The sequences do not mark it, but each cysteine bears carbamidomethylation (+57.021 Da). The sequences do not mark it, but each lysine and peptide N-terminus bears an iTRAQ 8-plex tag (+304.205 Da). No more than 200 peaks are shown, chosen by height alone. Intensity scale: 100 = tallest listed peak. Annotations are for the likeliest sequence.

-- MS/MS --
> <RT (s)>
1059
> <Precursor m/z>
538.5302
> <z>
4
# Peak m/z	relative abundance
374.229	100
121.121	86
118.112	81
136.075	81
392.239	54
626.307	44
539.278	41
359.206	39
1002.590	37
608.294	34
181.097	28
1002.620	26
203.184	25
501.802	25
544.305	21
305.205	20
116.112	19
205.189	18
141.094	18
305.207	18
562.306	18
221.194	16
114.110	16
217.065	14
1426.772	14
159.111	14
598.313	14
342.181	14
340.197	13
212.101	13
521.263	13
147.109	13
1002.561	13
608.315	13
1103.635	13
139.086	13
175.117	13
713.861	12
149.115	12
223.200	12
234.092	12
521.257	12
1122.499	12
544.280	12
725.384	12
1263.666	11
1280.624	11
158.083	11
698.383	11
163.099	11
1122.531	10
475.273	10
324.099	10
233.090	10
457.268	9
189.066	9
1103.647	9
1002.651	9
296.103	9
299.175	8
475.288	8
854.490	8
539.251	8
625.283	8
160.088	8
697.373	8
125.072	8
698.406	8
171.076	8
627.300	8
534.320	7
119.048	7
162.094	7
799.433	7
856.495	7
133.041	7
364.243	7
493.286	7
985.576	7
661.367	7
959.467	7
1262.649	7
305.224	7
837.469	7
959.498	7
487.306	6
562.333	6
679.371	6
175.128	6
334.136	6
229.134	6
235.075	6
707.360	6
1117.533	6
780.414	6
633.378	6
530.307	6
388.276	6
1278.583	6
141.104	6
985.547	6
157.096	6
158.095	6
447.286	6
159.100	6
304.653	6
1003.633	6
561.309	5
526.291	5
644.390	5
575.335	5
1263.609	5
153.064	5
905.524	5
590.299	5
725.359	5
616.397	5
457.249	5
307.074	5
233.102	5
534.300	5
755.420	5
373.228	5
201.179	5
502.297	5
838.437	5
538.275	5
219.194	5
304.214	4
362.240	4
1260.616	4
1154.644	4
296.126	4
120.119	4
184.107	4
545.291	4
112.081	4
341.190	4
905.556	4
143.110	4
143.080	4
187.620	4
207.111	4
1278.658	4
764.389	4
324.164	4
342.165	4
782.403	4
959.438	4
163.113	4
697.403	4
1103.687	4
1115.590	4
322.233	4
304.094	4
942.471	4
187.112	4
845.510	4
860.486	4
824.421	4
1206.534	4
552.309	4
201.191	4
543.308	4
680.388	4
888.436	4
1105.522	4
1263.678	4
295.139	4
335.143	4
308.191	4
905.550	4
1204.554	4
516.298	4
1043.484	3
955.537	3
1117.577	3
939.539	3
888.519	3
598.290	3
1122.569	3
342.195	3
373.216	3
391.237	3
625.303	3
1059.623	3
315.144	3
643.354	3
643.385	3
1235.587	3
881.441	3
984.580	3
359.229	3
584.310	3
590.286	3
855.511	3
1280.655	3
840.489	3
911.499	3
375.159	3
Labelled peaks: 114.110 is reporter ion | 116.112 is reporter ion | 118.112 is reporter ion | 120.119 is reporter ion | 121.121 is reporter ion | 133.041 is imm(C(cam)) | 136.075 is imm(Y) | 158.095 is y1-NH3+ | 175.117 is y1+ | 341.190 is y3-H2O+ | 342.181 is y3-NH3+ | 359.206 is y3+ | 364.243 is a1+ | 392.239 is b1+ | 493.286 is y6-NH3++ | 501.802 is y6++ | 521.263 is b2-H2O+ | 543.308 is y7-H2O++ | 562.306 is b3-CH4SO+ | 598.313 is a3+ | 608.294 is b3-H2O+ | 626.307 is b3+ | 707.360 is b4-H2O+ | 713.861 is y9++ | 725.384 is b4+ | 888.436 is b5+ | 888.519 is y5-NH3+ | 905.550 is y5+ | 984.580 is y6-H2O+ | 985.576 is y6-NH3+ | 1002.590 is y6+ | 1103.647 is y7+ | 1263.666 is y8+
Best hit: SM(+15.99)SVYCTPNKPSR
P(correct): 99%
Intensity explained: 35%
Backbone bonds with an ion: 9 of 12
Species: Felis catus
Order not shown by the fragments: M2-S3, N9-K10, P11-S12

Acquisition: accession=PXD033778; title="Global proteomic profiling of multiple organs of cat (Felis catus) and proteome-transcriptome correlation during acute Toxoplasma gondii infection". Organism of origin: Felis catus. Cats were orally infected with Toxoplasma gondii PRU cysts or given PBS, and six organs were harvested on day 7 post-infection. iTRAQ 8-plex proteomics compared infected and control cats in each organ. Sample conditions: time: 7 days post-infection. Proteins were subjected to digestion with trypsin. The measurements were made on TripleTOF 5600.